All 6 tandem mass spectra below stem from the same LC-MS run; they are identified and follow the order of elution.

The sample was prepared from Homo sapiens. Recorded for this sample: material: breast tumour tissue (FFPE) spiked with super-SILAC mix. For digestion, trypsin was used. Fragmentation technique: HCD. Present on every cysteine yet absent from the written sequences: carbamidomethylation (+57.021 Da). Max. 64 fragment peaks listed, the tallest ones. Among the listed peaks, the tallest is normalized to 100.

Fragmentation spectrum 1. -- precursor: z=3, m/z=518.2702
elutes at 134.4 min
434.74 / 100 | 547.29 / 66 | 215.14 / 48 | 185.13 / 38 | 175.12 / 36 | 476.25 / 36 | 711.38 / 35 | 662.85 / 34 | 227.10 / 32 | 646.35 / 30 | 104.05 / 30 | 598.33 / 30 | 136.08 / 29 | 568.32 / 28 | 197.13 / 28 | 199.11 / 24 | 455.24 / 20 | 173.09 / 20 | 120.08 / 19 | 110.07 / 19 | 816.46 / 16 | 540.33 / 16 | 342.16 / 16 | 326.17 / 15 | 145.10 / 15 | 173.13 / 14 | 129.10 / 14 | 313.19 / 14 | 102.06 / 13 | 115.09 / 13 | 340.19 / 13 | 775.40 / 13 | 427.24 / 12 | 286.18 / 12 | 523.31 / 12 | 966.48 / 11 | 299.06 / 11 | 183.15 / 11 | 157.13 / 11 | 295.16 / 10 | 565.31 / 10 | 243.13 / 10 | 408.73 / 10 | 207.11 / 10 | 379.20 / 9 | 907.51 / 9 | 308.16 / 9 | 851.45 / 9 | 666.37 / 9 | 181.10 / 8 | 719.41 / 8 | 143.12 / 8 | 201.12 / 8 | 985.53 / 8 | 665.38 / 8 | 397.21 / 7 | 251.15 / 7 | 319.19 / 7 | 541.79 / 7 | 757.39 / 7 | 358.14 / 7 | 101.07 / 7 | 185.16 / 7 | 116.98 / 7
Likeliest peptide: MPELVDFRQYVR
P(correct): 99%
Fragment assignments: 175.12 [y(1)], 565.31 [y(4)], 434.74 [y(6)++], 541.79 [y(8)++], 598.33 [y(9)++], 662.85 [y(10)++], 711.38 [y(11)++], 358.14 [b(3)], 851.45 [y(6)-NH3], 966.48 [y(7)-NH3], 340.19 [int PEL], 101.07 [imm(Q)], 102.06 [imm(E)], 104.05 [imm(M)], 120.08 [imm(F)], 136.08 [imm(Y)]

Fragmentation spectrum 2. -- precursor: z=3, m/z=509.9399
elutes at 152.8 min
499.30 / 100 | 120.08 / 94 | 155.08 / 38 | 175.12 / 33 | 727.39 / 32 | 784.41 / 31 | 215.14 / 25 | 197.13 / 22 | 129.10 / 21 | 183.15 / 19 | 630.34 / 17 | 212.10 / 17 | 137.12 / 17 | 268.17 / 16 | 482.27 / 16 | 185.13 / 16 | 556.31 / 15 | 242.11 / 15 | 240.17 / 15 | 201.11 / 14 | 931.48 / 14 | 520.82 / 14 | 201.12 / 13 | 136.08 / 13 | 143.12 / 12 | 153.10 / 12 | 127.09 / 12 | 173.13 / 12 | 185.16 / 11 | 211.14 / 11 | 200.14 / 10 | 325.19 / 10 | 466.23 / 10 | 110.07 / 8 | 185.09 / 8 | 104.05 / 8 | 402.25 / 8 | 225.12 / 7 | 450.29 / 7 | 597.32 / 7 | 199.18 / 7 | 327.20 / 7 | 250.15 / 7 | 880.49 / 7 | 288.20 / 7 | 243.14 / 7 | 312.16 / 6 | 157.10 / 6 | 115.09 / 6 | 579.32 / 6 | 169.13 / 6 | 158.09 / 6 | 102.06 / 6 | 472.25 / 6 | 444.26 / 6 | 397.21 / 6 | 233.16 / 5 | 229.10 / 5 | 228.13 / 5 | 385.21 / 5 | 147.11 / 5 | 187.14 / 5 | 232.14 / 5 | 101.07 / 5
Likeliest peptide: ELSPGIFGPMPNLR
P(correct): 99%
Fragment assignments: 175.12 [y(1)], 288.20 [y(2)], 402.25 [y(3)], 499.30 [y(4)], 250.15 [y(4)++], 630.34 [y(5)], 727.39 [y(6)], 784.41 [y(7)], 931.48 [y(8)], 243.14 [b(2)], 597.32 [b(6)], 158.09 [y(1)-NH3], 385.21 [y(3)-NH3], 482.27 [y(4)-NH3], 225.12 [b(2)-H2O], 312.16 [b(3)-H2O], 466.23 [b(5)-H2O], 579.32 [b(6)-H2O], 102.06 [a(1)], 215.14 [a(2)], 127.09 [int PG-CO], 155.08 [int PG], 157.10 [int SP-CO], 173.13 [int LS-CO], 185.09 [int SP], 200.14 [int NL-CO], 201.11 [int PM-CO], 201.12 [int LS], 212.10 [int PN], 228.13 [int NL], 229.10 [int PM], 242.11 [int SPG], 268.17 [int PGI], 325.19 [int PNL], 104.05 [imm(M)], 120.08 [imm(F)]

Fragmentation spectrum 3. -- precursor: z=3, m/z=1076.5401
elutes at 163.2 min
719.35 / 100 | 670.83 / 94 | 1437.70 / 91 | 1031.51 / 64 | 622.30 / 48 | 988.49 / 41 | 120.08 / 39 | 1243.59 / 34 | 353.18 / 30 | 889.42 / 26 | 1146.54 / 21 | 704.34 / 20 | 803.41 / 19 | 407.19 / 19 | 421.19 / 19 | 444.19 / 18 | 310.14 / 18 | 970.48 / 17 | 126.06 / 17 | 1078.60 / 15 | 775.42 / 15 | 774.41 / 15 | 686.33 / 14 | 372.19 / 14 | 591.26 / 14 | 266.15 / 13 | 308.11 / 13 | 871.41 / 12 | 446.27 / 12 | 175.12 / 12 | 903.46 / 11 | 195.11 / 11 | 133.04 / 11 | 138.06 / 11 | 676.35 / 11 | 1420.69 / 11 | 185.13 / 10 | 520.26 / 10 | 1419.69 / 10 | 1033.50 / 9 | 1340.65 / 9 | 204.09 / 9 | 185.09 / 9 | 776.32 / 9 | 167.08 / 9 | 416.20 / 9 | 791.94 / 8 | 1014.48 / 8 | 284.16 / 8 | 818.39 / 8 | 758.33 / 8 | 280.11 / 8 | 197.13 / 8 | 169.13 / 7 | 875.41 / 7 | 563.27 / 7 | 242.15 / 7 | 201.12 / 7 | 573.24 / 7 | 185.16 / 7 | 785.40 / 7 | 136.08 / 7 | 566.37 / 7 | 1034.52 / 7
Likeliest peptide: VLSSSGSEAAVPSVCFLVPPPN(deam)QEAQEAVTR
P(correct): 85%
Fragment assignments: 175.12 [y(1)], 446.27 [y(4)], 774.41 [y(7)], 903.46 [y(8)], 1031.51 [y(9)], 1146.54 [y(10)], 1243.59 [y(11)], 622.30 [y(11)++], 1340.65 [y(12)], 670.83 [y(12)++], 1437.70 [y(13)], 719.35 [y(13)++], 818.39 [b(9)], 889.42 [b(10)], 988.49 [b(11)], 1014.48 [y(9)-NH3], 1419.69 [y(13)-H2O], 871.41 [b(10)-H2O], 970.48 [b(11)-H2O], 185.16 [a(2)], 167.08 [int PS-H2O], 169.13 [int VP-CO], 185.09 [int PS], 195.11 [int PP], 197.13 [int VP], 201.12 [int LS], 242.15 [int AAV], 266.15 [int VPS-H2O], 280.11 [int CF-CO], 284.16 [int VPS], 308.11 [int CF], 310.14 [int PPN(deam)], 407.19 [int PPPN(deam)], 421.19 [int CFL], 444.19 [int PSVC], 520.26 [int VCFL], 591.26 [int PSVCF], 704.34 [int PSVCFL], 120.08 [imm(F)], 133.04 [imm(C(cam))], 1420.69 [y(13)-H2O iso1]

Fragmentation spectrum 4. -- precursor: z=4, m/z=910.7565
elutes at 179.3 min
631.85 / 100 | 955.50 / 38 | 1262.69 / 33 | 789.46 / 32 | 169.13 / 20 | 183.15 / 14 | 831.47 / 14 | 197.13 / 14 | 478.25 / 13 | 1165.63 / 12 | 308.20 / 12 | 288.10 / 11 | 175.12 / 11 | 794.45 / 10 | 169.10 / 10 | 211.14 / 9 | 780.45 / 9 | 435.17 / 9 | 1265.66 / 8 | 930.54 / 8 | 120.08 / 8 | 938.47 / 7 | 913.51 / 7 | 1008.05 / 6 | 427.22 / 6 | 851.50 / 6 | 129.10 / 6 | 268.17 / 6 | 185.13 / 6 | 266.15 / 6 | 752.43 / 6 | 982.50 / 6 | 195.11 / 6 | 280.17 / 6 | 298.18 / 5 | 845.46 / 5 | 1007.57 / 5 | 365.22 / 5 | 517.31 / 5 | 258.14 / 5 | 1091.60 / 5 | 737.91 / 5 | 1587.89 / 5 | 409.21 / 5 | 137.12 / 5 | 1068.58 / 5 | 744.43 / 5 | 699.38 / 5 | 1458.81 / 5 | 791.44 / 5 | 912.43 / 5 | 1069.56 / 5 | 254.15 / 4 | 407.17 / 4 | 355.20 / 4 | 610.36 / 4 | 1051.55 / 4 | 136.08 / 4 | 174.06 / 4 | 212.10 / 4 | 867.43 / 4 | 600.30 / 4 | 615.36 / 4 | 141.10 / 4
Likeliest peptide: KPVAGALDVSFNKFIPLSEPAPVPPIPNEQQLAR
P(correct): 90%
Fragment assignments: 175.12 [y(1)], 615.36 [y(5)], 955.50 [y(8)], 478.25 [y(8)++], 1068.58 [y(9)], 1165.63 [y(10)], 1262.69 [y(11)], 631.85 [y(11)++], 1458.81 [y(13)], 752.43 [b(8)], 851.50 [b(9)], 737.91 [b(14)++], 1587.89 [b(15)], 794.45 [b(15)++], 1007.57 [b(19)++], 1091.60 [b(21)++], 938.47 [y(8)-NH3], 1051.55 [y(9)-NH3], 308.20 [b(3)-NH3], 254.15 [b(6)-NH3++], 141.10 [int PA-CO], 169.10 [int PA], 169.13 [int PV-CO], 183.15 [int IP-CO], 185.13 [int AL], 195.11 [int PP], 197.13 [int PV], 211.14 [int IP], 212.10 [int PN], 266.15 [int PAP], 268.17 [int PVA], 280.17 [int PLS-H2O], 298.18 [int PLS], 365.22 [int PAPV], 427.22 [int PLSE], 120.08 [imm(F)]

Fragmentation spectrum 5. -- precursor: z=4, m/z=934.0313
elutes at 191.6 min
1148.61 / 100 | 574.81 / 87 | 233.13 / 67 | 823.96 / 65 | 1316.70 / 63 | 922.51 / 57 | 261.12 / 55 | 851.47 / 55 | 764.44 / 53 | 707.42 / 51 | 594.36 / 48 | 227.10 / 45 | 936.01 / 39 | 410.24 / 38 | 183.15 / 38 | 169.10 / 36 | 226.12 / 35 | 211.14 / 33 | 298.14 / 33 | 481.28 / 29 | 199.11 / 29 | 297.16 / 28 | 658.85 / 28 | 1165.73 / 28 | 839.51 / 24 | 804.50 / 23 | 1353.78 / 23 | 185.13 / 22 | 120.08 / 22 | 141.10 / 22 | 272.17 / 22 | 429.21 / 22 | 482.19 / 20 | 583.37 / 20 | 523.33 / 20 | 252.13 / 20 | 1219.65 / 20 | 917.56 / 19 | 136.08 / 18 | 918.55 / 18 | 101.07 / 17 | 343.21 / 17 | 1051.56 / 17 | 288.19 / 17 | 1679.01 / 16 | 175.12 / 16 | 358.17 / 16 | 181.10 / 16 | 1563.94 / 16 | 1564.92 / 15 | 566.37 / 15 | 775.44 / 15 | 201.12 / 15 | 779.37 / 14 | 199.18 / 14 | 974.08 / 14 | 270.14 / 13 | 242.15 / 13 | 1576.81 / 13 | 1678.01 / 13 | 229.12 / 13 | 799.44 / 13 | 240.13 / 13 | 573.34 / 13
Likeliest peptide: LPQALAPLPPRLPELAPTAPLPYPAPEASGPPAVAPR
P(correct): 99%
Fragment assignments: 175.12 [y(1)], 272.17 [y(2)], 343.21 [y(3)], 707.42 [y(7)], 764.44 [y(8)], 851.47 [y(9)], 922.51 [y(10)], 1051.56 [y(11)], 1148.61 [y(12)], 574.81 [y(12)++], 1219.65 [y(13)], 1316.70 [y(14)], 658.85 [y(14)++], 1576.81 [y(16)], 211.14 [b(2)], 410.24 [b(4)], 523.33 [b(5)], 594.36 [b(6)], 804.50 [b(8)], 1678.01 [b(16)], 839.51 [b(16)++], 974.08 [b(19)++], 183.15 [a(2)], 566.37 [a(6)], 141.10 [int AP-CO], 169.10 [int AP], 181.10 [int PT-H2O], 185.13 [int AL], 199.11 [int PT], 226.12 [int PQ], 227.10 [int PE], 233.13 [int PY-CO], 242.15 [int AVA], 252.13 [int GPP], 261.12 [int PY], 270.14 [int APT], 297.16 [int PQA], 298.14 [int APE], 358.17 [int PYP], 429.21 [int PYPA], 481.28 [int PQALA], 101.07 [imm(Q)], 136.08 [imm(Y)], 1679.01 [b(16) iso1]

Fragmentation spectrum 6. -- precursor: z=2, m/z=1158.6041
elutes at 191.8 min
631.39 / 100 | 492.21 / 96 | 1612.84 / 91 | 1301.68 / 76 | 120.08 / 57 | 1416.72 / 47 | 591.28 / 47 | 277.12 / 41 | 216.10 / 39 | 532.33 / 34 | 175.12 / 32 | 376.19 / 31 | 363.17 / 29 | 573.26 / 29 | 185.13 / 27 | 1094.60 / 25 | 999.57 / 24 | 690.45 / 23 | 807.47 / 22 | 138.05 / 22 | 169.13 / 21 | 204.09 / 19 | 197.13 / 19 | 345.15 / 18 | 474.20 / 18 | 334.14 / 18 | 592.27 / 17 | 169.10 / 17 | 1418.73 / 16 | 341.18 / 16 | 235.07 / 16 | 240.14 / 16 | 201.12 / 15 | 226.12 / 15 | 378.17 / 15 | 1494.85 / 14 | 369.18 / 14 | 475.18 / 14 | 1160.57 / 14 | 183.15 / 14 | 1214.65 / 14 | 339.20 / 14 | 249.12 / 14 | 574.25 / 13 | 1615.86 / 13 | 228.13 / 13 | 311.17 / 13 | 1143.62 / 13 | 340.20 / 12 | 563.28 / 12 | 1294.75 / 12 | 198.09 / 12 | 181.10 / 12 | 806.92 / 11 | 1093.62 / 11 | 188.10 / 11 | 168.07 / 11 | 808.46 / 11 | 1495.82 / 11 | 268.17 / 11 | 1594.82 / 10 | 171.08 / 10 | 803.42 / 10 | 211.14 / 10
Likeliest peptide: NTFEVIPVN(deam)SAGSPVGDVPFIR
P(correct): 99%
Fragment assignments: 175.12 [y(1)], 532.33 [y(4)], 631.39 [y(5)], 999.57 [y(9)], 1143.62 [y(11)], 1214.65 [y(12)], 1301.68 [y(13)], 1416.72 [y(14)], 1612.84 [y(16)], 806.92 [y(16)++], 216.10 [b(2)], 363.17 [b(3)], 492.21 [b(4)], 591.28 [b(5)], 1594.82 [y(16)-H2O], 198.09 [b(2)-H2O], 345.15 [b(3)-H2O], 474.20 [b(4)-H2O], 475.18 [b(4)-NH3], 573.26 [b(5)-H2O], 574.25 [b(5)-NH3], 188.10 [a(2)], 169.13 [int PV-CO], 183.15 [int IP-CO], 197.13 [int PV], 211.14 [int IP], 249.12 [int TF], 277.12 [int FE], 341.18 [int GSPV], 369.18 [int PVGD], 376.19 [int FEV], 378.17 [int TFE], 120.08 [imm(F)]